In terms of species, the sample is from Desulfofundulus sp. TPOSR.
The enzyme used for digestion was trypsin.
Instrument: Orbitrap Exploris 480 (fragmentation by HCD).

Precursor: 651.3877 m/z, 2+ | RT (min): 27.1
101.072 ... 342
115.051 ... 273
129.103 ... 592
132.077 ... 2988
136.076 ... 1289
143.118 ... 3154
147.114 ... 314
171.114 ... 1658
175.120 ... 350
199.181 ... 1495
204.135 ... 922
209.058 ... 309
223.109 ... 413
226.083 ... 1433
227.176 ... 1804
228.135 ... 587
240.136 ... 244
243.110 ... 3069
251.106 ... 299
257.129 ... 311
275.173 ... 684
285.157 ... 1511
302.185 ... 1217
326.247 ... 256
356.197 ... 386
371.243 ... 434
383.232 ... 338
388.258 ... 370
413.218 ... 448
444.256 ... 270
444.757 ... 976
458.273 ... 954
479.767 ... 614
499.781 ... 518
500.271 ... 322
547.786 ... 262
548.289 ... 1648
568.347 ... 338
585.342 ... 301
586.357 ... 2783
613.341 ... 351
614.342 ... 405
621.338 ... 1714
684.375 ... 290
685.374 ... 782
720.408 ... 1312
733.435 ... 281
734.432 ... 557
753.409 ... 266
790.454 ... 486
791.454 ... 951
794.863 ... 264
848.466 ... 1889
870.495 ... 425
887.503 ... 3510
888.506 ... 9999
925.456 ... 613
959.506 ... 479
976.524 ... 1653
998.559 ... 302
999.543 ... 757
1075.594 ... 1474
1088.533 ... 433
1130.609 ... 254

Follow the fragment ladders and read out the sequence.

Charge 2+ and m/z 651.3877 put the neutral mass of the precursor at 1300.761 Da.

Beginning at water plus a proton (19.018), read the y ions from the C-terminus:
y1 175.120: +156.102 = R
y3 371.243: +196.123 = a gap, perhaps P + V
y4 458.273: +87.030 = S
y5 621.338: +163.065 = Y
y6 720.408: +99.070 = V
y7 848.466: +128.058 = Q
y8 976.524: +128.058 = Q
y9 1075.594: +99.070 = V
Remaining mass between the last y ion and MH+: 226.17 = tentatively L/I + L/I

Starting from a proton (1.007), the b series reads from the N-terminus:
b2 227.176: +226.169 = tentatively L/I + L/I
b3 326.247: +99.071 = V

Putting the steps together: {226.169}VQQVYS{196.123}R. This is not a full sequence.

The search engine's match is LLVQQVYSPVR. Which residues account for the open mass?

226.169 = LL (calculated 226.168)
196.123 = PV (calculated 196.121)
Peptide mass: 1300.750 Da (calculated).

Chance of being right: 99%
Marked peaks: {"101.072": "immonium Q", "136.076": "immonium Y", "175.120": "y(1)", "199.181": "a(2)", "227.176": "b(2)", "326.247": "b(3)", "356.197": "int(VQQ)", "371.243": "y(3)", "458.273": "y(4)", "621.338": "y(5)", "720.408": "y(6)", "848.466": "y(7)", "959.506": "y(8)-17", "976.524": "y(8)", "1075.594": "y(9)"}
Another precursor seems to contribute: GINQPGFPTLAGK [z=2] - y(1) 147.114, b(2) 171.114, y(2) 204.135, y(3) 275.173, b(3) 285.157, y(4) 388.258, b(4) 413.218, y(6) 586.357, y(8) 790.454, y(9) 887.503